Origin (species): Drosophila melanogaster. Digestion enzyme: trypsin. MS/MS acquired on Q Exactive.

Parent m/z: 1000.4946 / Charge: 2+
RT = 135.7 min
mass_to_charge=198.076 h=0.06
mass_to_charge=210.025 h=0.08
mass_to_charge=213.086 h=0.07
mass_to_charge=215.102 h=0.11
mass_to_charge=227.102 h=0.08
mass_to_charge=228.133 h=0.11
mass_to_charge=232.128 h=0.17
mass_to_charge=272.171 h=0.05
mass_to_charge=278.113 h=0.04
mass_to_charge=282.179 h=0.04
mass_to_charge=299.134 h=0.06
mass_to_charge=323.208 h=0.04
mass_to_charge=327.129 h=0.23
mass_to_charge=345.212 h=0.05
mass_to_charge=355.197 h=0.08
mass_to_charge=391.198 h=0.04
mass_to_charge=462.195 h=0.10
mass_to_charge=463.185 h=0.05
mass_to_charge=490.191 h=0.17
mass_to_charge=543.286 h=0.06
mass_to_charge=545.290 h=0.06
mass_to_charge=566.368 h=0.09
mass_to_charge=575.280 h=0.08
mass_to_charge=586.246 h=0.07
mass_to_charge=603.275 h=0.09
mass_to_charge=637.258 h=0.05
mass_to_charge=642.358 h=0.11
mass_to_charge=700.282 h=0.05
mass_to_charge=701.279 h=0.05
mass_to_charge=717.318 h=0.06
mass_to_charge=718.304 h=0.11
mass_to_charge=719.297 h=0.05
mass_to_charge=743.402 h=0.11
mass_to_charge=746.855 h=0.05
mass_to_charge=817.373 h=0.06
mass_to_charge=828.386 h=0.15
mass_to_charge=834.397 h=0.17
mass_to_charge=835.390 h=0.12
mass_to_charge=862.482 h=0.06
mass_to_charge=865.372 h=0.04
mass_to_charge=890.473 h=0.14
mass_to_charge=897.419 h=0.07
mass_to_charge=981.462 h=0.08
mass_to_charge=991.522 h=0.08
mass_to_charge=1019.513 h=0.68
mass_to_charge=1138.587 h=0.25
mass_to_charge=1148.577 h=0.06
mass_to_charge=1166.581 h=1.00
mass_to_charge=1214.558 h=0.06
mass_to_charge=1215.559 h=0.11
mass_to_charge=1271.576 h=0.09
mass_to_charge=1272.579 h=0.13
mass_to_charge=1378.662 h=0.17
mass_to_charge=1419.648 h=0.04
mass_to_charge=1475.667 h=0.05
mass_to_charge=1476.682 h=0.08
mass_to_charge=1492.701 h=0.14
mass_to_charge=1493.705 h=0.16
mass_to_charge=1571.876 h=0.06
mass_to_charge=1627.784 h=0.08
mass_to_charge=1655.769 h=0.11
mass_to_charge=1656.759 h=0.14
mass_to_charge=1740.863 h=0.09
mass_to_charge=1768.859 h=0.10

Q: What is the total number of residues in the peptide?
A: 17 residues.

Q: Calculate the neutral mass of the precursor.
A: Taking the proton mass 1.00728 off the m/z and then multiplying by 2 gives 1998.975 Da.

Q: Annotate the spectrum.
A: 213.086 [int. PD]; 215.102 [y2-NH3+]; 228.133 [int. LN]; 232.128 [y2+]; 278.113 [int. NY]; 327.129 [int. PDN]; 345.212 [y3+]; 391.198 [int. NYL]; 490.191 [int. PDNY]; 543.286 [b5+]; 575.280 [b10-NH3++]; 603.275 [int. PDNYL]; 642.358 [b6+]; 717.318 [int. PDNYLN]; 743.402 [b7+]; 746.855 [b13++]; 817.373 [y7-NH3+]; 828.386 [b14++]; 834.397 [y7+]; 890.473 [b8+]; 981.462 [y8+]; 991.522 [a9+]; 1019.513 [b9+]; 1138.587 [a10+]; 1148.577 [b10-H2O+]; 1166.581 [b10+]; 1378.662 [b12+]; 1475.667 [b13-NH3+]; 1476.682 [b13-NH3+ isotope]; 1492.701 [b13+]; 1493.705 [b13+ isotope]; 1655.769 [b14+]; 1656.759 [b14+ isotope]; 1740.863 [a15+]; 1768.859 [b15+]

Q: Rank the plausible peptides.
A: LTGRDVTFEFPDNYLNV 99%

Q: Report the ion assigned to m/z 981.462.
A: m/z 981.462 represents y8+, namely the last 8 residues (FPDNYLNV), charge 1+.

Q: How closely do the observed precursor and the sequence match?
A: Expected m/z 1000.4916; deviation +3.0 ppm.